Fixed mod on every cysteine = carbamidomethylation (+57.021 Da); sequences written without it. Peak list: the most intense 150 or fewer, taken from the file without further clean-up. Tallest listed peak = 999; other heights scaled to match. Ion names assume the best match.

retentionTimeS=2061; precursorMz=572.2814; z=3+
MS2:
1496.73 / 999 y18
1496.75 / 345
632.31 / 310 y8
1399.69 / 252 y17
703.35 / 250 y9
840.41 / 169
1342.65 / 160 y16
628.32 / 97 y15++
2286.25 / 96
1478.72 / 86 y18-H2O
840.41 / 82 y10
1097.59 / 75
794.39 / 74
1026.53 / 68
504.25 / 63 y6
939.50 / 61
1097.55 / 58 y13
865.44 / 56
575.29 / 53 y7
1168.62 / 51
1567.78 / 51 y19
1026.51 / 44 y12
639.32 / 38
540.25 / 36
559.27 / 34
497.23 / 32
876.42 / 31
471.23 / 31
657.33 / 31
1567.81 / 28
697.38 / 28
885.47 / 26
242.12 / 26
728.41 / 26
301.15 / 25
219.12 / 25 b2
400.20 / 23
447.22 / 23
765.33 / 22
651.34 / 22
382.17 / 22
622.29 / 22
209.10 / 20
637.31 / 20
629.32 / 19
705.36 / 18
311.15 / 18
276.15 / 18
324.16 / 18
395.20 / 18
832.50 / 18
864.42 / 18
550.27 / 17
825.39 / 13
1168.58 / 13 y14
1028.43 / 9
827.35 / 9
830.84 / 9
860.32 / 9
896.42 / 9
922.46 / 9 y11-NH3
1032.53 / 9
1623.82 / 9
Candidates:
1. FAPGSSAASVHAGAGGSGAR (confident, 99%)
PTMs: none
Monoisotopic mass: 1713.8183 Da
Bonds covered: 13 of 19
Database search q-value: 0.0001
Protein: IF rod domain-containing protein (XELAEV_18013609mg, A0A974DQY3)
Location: 28-47
Organism: Xenopus laevis
Neutral mass: 1713.822 Da
Order taken from the database: S9-V10, G15-R20

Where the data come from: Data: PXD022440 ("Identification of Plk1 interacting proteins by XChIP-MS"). The sample was taken from Xenopus laevis. The sample: material: chromatin immunoprecipitate from sperm nuclei replicated in egg extract; extract: formaldehyde cross-linked chromatin immunoprecipitation, in-gel tryptic digest. Enzymatic digestion was performed using trypsin. Data were collected on TripleTOF 4600.